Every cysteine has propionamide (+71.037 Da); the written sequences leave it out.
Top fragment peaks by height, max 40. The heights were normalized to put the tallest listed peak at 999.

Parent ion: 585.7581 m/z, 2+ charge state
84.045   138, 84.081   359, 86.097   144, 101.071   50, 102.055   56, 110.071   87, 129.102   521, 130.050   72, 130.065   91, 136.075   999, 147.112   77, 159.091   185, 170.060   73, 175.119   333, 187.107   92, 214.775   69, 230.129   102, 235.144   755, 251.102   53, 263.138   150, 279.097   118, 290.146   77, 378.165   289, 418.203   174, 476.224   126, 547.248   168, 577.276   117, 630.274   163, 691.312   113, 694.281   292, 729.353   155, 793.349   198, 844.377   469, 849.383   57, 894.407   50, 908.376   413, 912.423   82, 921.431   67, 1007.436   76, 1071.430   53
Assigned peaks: 84.045 is immonium E-H2O | 102.055 is immonium E | 136.075 is immonium Y | 175.119 is y1 | 235.144 is a2 | 251.102 is int. YD-CO | 263.138 is b2 | 279.097 is int. YD | 378.165 is b3 | 418.203 is y4 | 547.248 is y5 | 694.281 is y6 | 729.353 is y7-CH4SO | 793.349 is y7 | 844.377 is y8-CH4SO | 908.376 is y8 | 1007.436 is y9-CH4SO | 1071.430 is y9
Rank 1: VYDVM(ox)EGGER
Confidence: 0.99
Theoretical neutral mass: 1169.5023 Da
Error: -0.5 ppm
Cleavages seen: 7 of 9
Protein: Protein SEC13 homolog (PANT1444_LOCUS6257, A0A7S0ECI1)
Neutral mass: 1169.502 Da
Residues the ladder does not order: G7-E9

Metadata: Recorded for this sample: method: Q Exactive HF. Digestion enzyme: trypsin. Fragmentation was done with HCD.